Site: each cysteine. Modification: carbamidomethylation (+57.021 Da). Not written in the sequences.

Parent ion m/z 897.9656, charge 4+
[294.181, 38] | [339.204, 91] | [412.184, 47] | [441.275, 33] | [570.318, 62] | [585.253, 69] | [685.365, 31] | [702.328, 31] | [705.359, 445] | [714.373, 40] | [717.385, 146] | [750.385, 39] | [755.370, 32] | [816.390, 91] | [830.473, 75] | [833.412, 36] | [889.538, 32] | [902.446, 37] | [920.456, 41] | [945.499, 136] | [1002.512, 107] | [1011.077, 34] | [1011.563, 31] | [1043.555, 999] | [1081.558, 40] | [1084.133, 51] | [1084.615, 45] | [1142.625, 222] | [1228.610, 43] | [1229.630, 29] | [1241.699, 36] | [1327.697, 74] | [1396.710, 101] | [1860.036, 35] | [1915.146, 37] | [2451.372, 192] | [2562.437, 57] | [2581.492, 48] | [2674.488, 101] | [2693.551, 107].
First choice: VVIEEFLDGPEVSLFAVTDGETVVPLQPAQDFK (90%)
Modifications: none; Molecular formula: C165H254N36O53; Calculated mass: 3587.8287 Da; Cleavages seen: 14 of 32; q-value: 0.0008; Source protein: Phosphoribosylamine--glycine ligase (purD, A0ABY3Z2V5); Species: Streptomyces rimosus; Residues whose order the peaks leave open: V1-E4, P10-E11, S13-T22, P25-L26, P28-D31, F32-K33
Peak identities: 294.181 = y2 +FK; 705.359 = y6; 833.412 = y7 +Q; 1043.555 = y9 +PL; 1142.625 = y10 +V; 1241.699 = y11 +V; 441.275 = b4; 570.318 = b5 +E; 717.385 = b6 +F; 830.473 = b7 +L; 945.499 = b8 +D; 1002.512 = b9 +G; 1228.610 = b11 +PE; 1327.697 = b12 +V; 816.390 = y7-NH3; 1081.558 = b10-H2O; 1396.710 = b13-H2O; 339.204 = int. PLQ; 412.184 = int. PAQD

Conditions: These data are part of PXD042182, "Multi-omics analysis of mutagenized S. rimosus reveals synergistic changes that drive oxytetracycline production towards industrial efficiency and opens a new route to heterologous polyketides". The sample analysed here came from Streptomyces rimosus subsp. rimosus. Sample conditions: material: cells. Proteins were subjected to digestion with trypsin. The mass spectrometer used for acquisition was Q Exactive HF. Fragment peaks have been charge-reduced to 1+ wherever their charge could be determined.